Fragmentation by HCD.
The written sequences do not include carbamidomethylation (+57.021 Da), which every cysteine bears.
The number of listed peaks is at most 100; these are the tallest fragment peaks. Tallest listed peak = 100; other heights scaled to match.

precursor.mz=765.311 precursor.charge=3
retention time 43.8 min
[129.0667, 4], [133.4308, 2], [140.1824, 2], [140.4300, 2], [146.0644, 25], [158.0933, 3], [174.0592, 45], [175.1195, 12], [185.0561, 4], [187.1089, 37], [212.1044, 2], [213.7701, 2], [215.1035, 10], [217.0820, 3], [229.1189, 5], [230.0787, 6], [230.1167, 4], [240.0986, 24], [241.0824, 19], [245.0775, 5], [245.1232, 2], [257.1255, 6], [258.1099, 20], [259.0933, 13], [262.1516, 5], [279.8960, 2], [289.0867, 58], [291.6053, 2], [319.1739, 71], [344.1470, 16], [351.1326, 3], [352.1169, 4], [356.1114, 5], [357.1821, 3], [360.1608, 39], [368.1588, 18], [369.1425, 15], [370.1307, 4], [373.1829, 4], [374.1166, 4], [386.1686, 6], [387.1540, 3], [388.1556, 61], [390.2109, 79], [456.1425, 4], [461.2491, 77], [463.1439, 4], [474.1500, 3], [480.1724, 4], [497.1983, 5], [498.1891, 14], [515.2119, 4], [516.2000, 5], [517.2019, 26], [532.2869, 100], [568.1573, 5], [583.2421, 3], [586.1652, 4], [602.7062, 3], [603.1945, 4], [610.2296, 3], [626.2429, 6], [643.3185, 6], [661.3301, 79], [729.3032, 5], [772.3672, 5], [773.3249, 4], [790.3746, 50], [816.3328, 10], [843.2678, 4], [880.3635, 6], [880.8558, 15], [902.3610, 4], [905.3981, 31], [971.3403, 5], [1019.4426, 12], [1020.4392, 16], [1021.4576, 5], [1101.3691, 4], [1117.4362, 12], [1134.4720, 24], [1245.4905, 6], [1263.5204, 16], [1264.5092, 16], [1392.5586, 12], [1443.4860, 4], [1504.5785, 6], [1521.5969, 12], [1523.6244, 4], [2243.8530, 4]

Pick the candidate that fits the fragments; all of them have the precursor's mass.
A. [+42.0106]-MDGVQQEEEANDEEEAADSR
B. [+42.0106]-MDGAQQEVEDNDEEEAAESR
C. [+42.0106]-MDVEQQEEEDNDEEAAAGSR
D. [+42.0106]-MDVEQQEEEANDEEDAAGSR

C
Matched ions (b and y): 4 for A, 5 for B, 20 for C and 15 for D.

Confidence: firm, 99%
Peak assignments:
* 129.0667 = int(AG)
* 146.0644 = a1+
* 158.0933 = y1-NH3+
* 174.0592 = b1+
* 175.1195 = y1+
* 187.1089 = int(DV-CO)
* 215.1035 = int(DV)
* 217.0820 = int(ED-CO)
* 229.1189 = int(VE)
* 230.0787 = int(DN)
* 230.1167 = int(EQ-CO)
* 240.0986 = int(EQ-H2O)
* 241.0824 = int(EE-H2O)
* 245.0775 = int(ED)
* 245.1232 = y2-NH3+
* 257.1255 = int(QQ)
* 258.1099 = int(EQ)
* 259.0933 = int(EE)
* 262.1516 = y2+
* 289.0867 = b2+
* 319.1739 = y3+
* 344.1470 = int(DVE)
* 360.1608 = a3+
* 368.1588 = int(EQQ-H2O)
* 369.1425 = int(QEE-H2O)
* 373.1829 = y4-NH3+
* 386.1686 = int(EQQ)
* 387.1540 = int(QEE)
* 388.1556 = b3+
* 390.2109 = y4+
* 461.2491 = y5+
* 474.1500 = int(EDND)
* 515.2119 = int(EQQE)
* 516.2000 = int(QEEE)
* 517.2019 = b4+
* 532.2869 = y6+
* 643.3185 = y7-H2O+
* 661.3301 = y7+
* 772.3672 = y8-H2O+
* 773.3249 = b6+
* 790.3746 = y8+
* 816.3328 = y15-H2O++
* 880.3635 = y16-H2O++
* 880.8558 = y16-NH3++
* 902.3610 = b7+
* 905.3981 = y9+
* 1019.4426 = y10+
* 1117.4362 = y11-NH3+
* 1134.4720 = y11+
* 1263.5204 = y12+
* 1392.5586 = y13+
* 1504.5785 = y14-NH3+
* 1521.5969 = y14+